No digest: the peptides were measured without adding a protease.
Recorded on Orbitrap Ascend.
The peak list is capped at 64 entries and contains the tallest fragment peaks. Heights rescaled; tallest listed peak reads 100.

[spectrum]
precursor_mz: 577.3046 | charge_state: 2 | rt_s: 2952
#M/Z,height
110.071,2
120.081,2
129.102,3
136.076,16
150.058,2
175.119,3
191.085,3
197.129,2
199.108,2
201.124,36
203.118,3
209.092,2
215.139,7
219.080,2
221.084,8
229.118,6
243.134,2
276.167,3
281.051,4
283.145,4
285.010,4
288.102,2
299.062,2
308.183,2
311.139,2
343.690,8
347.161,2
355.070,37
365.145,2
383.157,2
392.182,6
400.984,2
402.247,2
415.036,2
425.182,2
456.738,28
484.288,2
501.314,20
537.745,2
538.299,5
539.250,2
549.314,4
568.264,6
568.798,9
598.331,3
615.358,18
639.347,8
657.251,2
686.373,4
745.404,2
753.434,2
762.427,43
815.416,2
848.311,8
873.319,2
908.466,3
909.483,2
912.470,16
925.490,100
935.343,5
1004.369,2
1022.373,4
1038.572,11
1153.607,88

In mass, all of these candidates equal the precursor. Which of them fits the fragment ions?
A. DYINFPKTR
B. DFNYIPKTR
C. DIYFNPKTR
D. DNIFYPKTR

Final answer: C, DIYFNPKTR. The b and y ion matches total 6 for A, 4 for B, 11 for C and 4 for D.

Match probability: 99%
Peak annotations: 120.081 = imm. F, 136.076 = imm. Y, 175.119 = y1, 201.124 = a2, 229.118 = b2, 276.167 = y2, 283.145 = internal YF-CO, 308.183 = y5^2, 311.139 = internal YF, 392.182 = b3, 425.182 = internal YFN, 484.288 = y4-NH3, 501.314 = y4, 539.250 = b4, 598.331 = y5-NH3, 615.358 = y5, 745.404 = y6-NH3, 762.427 = y6, 908.466 = y7-NH3, 925.490 = y7, 1038.572 = y8, 1153.607 = precursor